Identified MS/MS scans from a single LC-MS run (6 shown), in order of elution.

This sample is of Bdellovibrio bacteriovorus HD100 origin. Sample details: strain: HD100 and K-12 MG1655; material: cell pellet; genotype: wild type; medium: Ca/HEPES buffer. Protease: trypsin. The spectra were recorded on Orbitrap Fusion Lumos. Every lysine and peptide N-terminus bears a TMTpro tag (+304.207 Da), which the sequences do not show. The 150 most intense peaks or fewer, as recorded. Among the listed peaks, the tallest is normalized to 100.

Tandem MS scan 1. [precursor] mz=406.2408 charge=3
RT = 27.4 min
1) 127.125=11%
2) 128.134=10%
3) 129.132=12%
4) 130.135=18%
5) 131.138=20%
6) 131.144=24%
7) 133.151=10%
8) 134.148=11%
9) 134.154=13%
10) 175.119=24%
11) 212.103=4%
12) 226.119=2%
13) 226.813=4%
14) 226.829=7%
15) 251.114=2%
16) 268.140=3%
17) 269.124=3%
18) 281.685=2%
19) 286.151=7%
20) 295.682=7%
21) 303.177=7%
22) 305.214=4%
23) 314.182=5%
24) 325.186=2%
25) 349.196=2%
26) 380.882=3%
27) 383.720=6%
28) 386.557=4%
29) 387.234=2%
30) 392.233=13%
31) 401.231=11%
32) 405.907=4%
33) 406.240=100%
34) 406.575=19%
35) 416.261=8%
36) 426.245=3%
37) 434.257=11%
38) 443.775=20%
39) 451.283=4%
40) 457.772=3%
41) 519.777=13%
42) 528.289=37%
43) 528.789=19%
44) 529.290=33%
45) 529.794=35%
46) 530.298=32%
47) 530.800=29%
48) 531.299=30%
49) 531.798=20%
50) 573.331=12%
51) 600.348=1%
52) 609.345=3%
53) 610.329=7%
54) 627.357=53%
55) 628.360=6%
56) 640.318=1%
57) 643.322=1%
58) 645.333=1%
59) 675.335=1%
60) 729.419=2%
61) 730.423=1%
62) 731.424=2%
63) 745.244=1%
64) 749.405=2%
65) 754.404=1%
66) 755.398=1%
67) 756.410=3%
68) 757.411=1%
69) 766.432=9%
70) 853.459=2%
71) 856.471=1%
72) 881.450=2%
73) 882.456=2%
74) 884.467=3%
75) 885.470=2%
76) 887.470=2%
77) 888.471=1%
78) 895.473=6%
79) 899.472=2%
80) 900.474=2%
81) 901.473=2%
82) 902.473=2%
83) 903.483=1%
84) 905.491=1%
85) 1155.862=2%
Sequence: ERPNIQR
Match confidence: 99%
Theoretical neutral mass: 1215.7009 Da | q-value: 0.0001 | Source protein: Uncharacterized protein (Bd0874, Q6MPI0) | Protein's organism: Bdellovibrio bacteriovorus
Ion assignments: y1 175.12, y2 303.18, y3 416.26, y5 627.36, y5(2+) 314.18, y6(2+) 392.23, b1 434.26, b2(2+) 295.68, b4(2+) 401.23, b5(2+) 457.77, y2-17 286.15, y5-17 610.33, y6-17 766.43, y6-17(2+) 383.72, b2-17 573.33, parent(3+) 406.24, int(PN) 212.10, int(PNI) 325.19, intact tag 305.21, reporter ion 127.13, reporter ion 128.13, reporter ion 129.13, reporter ion 130.14, reporter ion 131.14, reporter ion 131.14, reporter ion 133.15, reporter ion 134.15, reporter ion 134.15, parent(3+) M+1 406.58, y5 M+1 628.36

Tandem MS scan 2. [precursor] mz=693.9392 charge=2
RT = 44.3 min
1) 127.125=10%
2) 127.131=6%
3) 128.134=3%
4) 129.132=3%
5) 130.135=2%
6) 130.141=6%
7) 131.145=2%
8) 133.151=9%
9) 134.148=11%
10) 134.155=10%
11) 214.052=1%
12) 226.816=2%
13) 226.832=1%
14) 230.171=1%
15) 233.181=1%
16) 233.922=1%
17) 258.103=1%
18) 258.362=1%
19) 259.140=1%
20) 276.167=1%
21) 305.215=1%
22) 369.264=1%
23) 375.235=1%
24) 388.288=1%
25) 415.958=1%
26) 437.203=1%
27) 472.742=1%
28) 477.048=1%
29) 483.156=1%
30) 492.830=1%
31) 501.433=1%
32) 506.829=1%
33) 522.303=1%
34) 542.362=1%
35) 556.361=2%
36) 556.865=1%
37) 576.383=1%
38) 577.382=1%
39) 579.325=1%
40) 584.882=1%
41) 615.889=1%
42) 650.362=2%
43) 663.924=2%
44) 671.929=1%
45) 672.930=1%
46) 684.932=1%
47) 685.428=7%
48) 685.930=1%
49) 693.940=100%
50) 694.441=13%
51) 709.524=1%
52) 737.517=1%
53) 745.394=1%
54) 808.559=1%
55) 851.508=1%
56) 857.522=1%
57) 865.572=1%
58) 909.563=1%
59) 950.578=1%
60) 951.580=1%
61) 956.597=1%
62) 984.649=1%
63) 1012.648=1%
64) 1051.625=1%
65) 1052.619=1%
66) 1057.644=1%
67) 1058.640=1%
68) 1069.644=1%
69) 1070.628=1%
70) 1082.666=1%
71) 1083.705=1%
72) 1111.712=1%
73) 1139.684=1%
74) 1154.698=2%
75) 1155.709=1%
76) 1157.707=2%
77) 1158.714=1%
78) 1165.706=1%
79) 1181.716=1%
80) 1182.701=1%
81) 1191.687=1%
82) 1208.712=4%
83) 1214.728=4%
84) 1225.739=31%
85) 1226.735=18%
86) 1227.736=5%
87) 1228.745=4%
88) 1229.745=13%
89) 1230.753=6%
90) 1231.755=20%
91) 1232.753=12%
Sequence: KAGFVTR
Match confidence: 99%
Theoretical neutral mass: 1385.8640 Da | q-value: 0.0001 | Source protein: Small ribosomal subunit protein uS9 (rpsI, Q6MQH4) | Protein's organism: Bdellovibrio bacteriovorus
Ion assignments: y2 276.17, y3 375.24, y4 522.30, y5 579.33, y6 650.36, b1 737.52, b2 808.56, b3 865.57, b4 1012.65, b4(2+) 506.83, b5 1111.71, b5(2+) 556.36, y2-17 259.14, a1 709.52, a4 984.65, parent-18(2+) 684.93, parent-17(2+) 685.43, parent(2+) 693.94, intact tag 305.22, reporter ion 127.13, reporter ion 127.13, reporter ion 128.13, reporter ion 129.13, reporter ion 130.14, reporter ion 130.14, reporter ion 131.15, reporter ion 133.15, reporter ion 134.15, reporter ion 134.16, b5(2+) M+1 556.87, parent-17(2+) M+1 685.93, parent(2+) M+1 694.44

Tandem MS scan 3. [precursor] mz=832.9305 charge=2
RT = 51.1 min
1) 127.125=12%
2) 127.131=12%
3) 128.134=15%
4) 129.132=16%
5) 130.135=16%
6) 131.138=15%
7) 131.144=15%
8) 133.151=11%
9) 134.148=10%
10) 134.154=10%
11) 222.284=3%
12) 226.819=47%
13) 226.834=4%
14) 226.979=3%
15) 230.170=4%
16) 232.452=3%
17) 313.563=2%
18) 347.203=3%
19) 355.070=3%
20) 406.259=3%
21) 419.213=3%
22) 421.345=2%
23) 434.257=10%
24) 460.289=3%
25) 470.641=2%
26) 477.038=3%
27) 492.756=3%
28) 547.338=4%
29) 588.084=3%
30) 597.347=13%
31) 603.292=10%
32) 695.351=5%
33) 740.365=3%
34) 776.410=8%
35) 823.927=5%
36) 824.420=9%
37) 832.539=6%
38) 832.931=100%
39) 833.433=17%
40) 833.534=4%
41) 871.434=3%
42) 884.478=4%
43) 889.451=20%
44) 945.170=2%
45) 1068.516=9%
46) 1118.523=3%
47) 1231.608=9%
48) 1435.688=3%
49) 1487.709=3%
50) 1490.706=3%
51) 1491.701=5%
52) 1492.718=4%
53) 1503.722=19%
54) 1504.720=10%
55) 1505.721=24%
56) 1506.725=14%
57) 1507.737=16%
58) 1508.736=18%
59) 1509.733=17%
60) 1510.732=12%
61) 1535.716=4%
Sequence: EINDYEHLATR
Match confidence: 99%
Theoretical neutral mass: 1663.8490 Da | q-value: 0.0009 | Source protein: Methionine--tRNA ligase (metG, Q6MMA3) | Protein's organism: Bdellovibrio bacteriovorus
Ion assignments: y3 347.20, y4 460.29, y5 597.35, y7 889.45, y9 1118.52, y10 1231.61, b1 434.26, b2 547.34, b4 776.41, b6 1068.52, b7(2+) 603.29, b9(2+) 695.35, y7-18 871.43, a1 406.26, parent-18(2+) 823.93, parent-17(2+) 824.42, parent(2+) 832.93, reporter ion 127.13, reporter ion 127.13, reporter ion 128.13, reporter ion 129.13, reporter ion 130.14, reporter ion 131.14, reporter ion 131.14, reporter ion 133.15, reporter ion 134.15, reporter ion 134.15, parent(2+) M+1 833.43

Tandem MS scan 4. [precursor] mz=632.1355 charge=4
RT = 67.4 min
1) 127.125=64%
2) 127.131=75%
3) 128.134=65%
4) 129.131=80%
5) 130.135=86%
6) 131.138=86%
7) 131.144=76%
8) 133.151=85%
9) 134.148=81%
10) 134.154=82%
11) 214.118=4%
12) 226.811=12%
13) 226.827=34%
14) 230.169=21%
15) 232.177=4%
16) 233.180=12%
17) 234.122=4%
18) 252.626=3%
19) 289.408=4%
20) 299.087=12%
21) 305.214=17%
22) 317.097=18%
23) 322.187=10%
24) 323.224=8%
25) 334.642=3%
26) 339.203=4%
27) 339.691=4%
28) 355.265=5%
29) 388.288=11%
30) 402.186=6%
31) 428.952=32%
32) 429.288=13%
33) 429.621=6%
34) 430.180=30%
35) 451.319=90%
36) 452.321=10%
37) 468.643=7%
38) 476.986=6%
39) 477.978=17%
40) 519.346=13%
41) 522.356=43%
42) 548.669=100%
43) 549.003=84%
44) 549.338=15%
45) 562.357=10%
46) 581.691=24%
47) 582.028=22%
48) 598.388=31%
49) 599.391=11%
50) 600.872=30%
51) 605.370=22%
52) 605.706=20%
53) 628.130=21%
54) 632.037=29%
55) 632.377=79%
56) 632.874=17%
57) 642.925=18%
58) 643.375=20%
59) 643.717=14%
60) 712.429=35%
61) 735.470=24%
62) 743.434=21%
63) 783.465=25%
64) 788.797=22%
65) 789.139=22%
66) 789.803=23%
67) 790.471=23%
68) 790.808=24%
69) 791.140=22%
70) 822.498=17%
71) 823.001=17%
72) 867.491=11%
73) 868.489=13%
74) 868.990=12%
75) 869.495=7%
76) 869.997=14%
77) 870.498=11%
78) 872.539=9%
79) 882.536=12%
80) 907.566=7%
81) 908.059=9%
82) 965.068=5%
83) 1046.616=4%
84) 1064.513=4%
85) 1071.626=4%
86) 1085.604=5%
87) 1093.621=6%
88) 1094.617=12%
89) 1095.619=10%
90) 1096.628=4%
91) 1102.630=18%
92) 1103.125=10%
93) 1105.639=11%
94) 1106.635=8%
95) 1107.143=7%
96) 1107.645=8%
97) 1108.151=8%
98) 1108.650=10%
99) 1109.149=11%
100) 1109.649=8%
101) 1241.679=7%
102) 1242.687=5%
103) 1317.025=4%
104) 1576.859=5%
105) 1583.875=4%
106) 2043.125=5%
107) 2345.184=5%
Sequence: KKDFPDVANFK
Match confidence: 99%
Theoretical neutral mass: 2524.5160 Da | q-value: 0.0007 | Source protein: Short-chain dehydrogenase (Bd0327, Q6MQX5) | Protein's organism: Bdellovibrio bacteriovorus
Ion assignments: y1 451.32, y2 598.39, y3 712.43, y4 783.47, y5 882.54, y7 1094.62, y8 1241.68, b3(2+) 642.93, b3(3+) 428.95, b4(3+) 477.98, b6(2+) 822.50, b6(3+) 548.67, b7(3+) 581.69, b8(3+) 605.37, intact tag 305.21, reporter ion 127.13, reporter ion 127.13, reporter ion 128.13, reporter ion 129.13, reporter ion 130.14, reporter ion 131.14, reporter ion 131.14, reporter ion 133.15, reporter ion 134.15, reporter ion 134.15, b3(3+) M+1 429.29, b3(3+) M+2 429.62, y1 M+1 452.32, b6(3+) M+1 549.00, b6(3+) M+2 549.34, b7(3+) M+1 582.03, y2 M+1 599.39, b8(3+) M+1 605.71, b6(2+) M+1 823.00, y7 M+1 1095.62, y7 M+2 1096.63, y8 M+1 1242.69

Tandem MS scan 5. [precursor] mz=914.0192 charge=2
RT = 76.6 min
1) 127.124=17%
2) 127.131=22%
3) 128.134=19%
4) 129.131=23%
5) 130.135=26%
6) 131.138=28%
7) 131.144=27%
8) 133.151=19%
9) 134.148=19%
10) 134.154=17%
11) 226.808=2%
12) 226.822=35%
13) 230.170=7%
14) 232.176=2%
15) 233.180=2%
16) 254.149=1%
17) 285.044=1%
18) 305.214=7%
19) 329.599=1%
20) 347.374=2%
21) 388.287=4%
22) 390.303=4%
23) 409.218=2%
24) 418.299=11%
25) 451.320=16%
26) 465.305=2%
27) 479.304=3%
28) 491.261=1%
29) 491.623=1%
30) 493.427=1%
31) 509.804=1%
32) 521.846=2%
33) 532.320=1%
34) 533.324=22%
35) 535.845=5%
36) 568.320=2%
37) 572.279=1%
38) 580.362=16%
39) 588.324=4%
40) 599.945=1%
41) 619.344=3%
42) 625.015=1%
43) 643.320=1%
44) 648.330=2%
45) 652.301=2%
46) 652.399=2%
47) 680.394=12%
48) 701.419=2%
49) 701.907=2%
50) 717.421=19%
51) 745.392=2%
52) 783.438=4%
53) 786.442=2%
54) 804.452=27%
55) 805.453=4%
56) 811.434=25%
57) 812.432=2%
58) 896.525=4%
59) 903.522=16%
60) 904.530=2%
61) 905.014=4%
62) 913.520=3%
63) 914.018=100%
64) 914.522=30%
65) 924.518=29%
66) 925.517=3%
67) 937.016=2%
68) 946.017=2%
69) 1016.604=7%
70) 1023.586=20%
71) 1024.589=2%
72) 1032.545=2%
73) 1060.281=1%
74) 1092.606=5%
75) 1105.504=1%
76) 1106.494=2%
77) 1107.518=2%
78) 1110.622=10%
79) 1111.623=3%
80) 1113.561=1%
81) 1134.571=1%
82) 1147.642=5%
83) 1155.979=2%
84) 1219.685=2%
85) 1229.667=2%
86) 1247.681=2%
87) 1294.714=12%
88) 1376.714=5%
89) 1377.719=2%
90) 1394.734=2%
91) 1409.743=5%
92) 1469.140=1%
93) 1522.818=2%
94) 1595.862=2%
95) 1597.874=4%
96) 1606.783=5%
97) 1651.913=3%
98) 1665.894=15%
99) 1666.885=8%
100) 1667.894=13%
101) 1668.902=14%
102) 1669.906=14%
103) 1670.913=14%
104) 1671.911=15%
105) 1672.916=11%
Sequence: LDFMIVSHEK
Match confidence: 99%
Theoretical neutral mass: 1826.0257 Da | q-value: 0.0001 | Source protein: Protein translocase subunit SecD (secD, Q6MKZ2) | Protein's organism: Bdellovibrio bacteriovorus
Ion assignments: y1 451.32, y2 580.36, y3 717.42, y4 804.45, y5 903.52, y6 1016.60, y7 1147.64, y8 1294.71, y9 1409.74, b1 418.30, b2 533.32, b3 680.39, b4 811.43, b5 924.52, b6 1023.59, b7 1110.62, b8 1247.68, b9 1376.71, y4-18 786.44, b7-18 1092.61, b8-18 1229.67, a1 390.30, a3 652.40, a4 783.44, a5 896.53, a8 1219.69, parent-18(2+) 905.01, parent(2+) 914.02, intact tag 305.21, reporter ion 127.12, reporter ion 127.13, reporter ion 128.13, reporter ion 129.13, reporter ion 130.14, reporter ion 131.14, reporter ion 131.14, reporter ion 133.15, reporter ion 134.15, reporter ion 134.15, y4 M+1 805.45, b4 M+1 812.43, y5 M+1 904.53, parent(2+) M+1 914.52, b5 M+1 925.52, b6 M+1 1024.59, b7 M+1 1111.62, b9 M+1 1377.72

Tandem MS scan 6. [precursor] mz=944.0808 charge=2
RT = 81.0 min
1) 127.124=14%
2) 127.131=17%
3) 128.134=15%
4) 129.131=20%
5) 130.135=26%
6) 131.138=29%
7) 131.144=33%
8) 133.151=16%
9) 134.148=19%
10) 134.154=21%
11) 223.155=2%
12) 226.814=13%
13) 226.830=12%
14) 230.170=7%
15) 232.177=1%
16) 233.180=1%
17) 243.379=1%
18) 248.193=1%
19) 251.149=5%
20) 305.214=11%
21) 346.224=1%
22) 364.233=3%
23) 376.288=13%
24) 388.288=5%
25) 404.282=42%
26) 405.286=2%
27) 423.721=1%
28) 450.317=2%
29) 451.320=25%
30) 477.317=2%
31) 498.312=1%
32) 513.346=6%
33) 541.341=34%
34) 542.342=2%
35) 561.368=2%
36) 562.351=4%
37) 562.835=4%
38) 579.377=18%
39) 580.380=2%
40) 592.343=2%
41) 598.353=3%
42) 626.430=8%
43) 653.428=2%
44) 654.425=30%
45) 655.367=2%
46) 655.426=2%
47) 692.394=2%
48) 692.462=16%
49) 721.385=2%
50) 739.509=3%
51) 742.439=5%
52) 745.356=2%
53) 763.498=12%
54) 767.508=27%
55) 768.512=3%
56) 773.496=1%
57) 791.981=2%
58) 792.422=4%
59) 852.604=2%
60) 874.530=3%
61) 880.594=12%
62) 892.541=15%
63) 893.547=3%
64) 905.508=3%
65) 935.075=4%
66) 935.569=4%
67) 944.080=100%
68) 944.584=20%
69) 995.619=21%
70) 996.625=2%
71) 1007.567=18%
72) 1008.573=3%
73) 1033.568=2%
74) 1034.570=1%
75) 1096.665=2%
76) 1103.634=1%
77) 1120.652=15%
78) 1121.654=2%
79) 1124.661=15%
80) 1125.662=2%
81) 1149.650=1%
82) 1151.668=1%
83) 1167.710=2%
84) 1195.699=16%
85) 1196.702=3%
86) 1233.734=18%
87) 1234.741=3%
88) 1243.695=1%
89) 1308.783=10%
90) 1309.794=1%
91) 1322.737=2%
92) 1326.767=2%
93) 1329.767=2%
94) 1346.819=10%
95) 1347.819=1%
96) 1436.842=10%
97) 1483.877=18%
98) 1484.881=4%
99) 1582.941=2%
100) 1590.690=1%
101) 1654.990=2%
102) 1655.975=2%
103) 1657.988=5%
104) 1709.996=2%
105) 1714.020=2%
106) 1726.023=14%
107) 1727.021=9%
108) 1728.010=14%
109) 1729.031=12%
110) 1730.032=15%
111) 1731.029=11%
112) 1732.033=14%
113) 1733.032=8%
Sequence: VHLLLDEALQK
Match confidence: 99%
Theoretical neutral mass: 1886.1486 Da | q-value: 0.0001 | Source protein: Acyl-coenzyme A dehydrogenase (Bd2174, Q6ML47) | Protein's organism: Bdellovibrio bacteriovorus
Ion assignments: y1 451.32, y2 579.38, y3 692.46, y4 763.50, y5 892.54, y6 1007.57, y7 1120.65, y8 1233.73, y9 1346.82, y10 1483.88, y10(2+) 742.44, b1 404.28, b2 541.34, b3 654.43, b4 767.51, b5 880.59, b6 995.62, b6(2+) 498.31, b7 1124.66, b7(2+) 562.84, b8 1195.70, b8(2+) 598.35, b9 1308.78, b10 1436.84, y2-18 561.37, y2-17 562.35, y5-18 874.53, y7-17 1103.63, a1 376.29, a2 513.35, a3 626.43, a4 739.51, a7 1096.67, a8 1167.71, parent-18(2+) 935.08, parent(2+) 944.08, int(HL-28) 223.16, int(HL) 251.15, int(HLL) 364.23, int(HLLL) 477.32, intact tag 305.21, reporter ion 127.12, reporter ion 127.13, reporter ion 128.13, reporter ion 129.13, reporter ion 130.14, reporter ion 131.14, reporter ion 131.14, reporter ion 133.15, reporter ion 134.15, reporter ion 134.15, b1 M+1 405.29, b2 M+1 542.34, y2 M+1 580.38, b3 M+1 655.43, b4 M+1 768.51, y5 M+1 893.55, parent-18(2+) M+1 935.57, parent(2+) M+1 944.58, b6 M+1 996.63, y6 M+1 1008.57, y7 M+1 1121.65, b7 M+1 1125.66, b8 M+1 1196.70, y8 M+1 1234.74, b9 M+1 1309.79, y9 M+1 1347.82, y10 M+1 1484.88